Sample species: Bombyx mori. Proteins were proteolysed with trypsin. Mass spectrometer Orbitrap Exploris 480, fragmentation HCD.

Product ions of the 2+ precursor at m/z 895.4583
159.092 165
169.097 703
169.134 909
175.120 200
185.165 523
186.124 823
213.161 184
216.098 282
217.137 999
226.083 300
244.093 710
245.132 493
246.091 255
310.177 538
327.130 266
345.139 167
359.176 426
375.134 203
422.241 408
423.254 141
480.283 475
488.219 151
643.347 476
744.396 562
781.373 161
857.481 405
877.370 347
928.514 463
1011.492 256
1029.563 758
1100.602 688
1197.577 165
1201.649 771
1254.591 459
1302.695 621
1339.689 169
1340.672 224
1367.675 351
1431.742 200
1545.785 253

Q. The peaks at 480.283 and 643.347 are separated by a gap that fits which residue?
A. It works out to 163.064, which fits tyrosine (Y) (residue mass 163.063).

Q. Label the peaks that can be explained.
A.
* 310.177 = y2
* 480.283 = y4
* 643.347 = y5
* 744.396 = y6
* 857.481 = y7
* 928.514 = y8
* 1029.563 = y9
* 1100.602 = y10
* 1201.649 = y11
* 1302.695 = y12
* 1431.742 = y13
* 1545.785 = y14
* 245.132 = b2
* 359.176 = b3
* 488.219 = b4
* 217.137 = a2
* 216.098 = internal NE-CO
* 226.083 = internal NE-H2O
* 244.093 = internal NE
* 246.091 = internal MN
* 327.130 = internal NET-H2O
* 345.139 = internal NET
* 375.134 = internal MNE

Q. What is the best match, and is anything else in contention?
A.
1. LMNETTATALTYGIYK (99%)